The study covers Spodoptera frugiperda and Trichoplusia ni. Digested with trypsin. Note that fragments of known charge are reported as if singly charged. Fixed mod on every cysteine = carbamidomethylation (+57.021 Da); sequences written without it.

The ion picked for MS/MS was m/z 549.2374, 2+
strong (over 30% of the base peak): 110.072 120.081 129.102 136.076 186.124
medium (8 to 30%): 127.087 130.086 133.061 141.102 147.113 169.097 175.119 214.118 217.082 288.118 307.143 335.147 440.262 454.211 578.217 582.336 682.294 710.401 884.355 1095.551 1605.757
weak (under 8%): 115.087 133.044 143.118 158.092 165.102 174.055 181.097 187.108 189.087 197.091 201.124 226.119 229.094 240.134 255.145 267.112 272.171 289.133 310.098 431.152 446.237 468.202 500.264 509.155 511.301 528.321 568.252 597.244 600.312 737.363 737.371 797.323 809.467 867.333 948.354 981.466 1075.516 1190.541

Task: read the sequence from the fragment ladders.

For the precursor at m/z 549.2374 in charge state 2+, the neutral mass is 1096.460 Da.

The y series goes from the C-terminus, and its starting value is water plus a proton (19.018):
y1 147.113: +128.095 = K
y2 307.143: +160.030 = C(+57.02)
y3 454.211: +147.068 = F
y4 568.252: +114.041 = N
y5 682.294: +114.042 = N
y6 797.323: +115.029 = D
y7 884.355: +87.032 = S
Remainder from the last y ion to MH+: 213.11 = perhaps G + R, or N + V (order unknown)

So far the sequence reads (213.11 Da)SDNNFCK, with masses in place of the unread parts.

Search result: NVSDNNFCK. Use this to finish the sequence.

- NV: calculated 213.111, observed 213.11
The whole peptide comes to 1096.461 Da, against 1096.460 measured.

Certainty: secure
Peak labels: 186.124 (a2), 120.081 (imm F), 129.102 (y1-H2O), 884.355 (y7), 307.143 (y2), 147.113 (y1), 130.086 (y1-NH3), 214.118 (b2), 454.211 (y3), 682.294 (y5), 568.252 (y4), 431.152 (internal SDNN), 133.044 (imm C(cam)), 797.323 (y6), 867.333 (y7-NH3), 289.133 (y2-H2O), 197.091 (b2-NH3)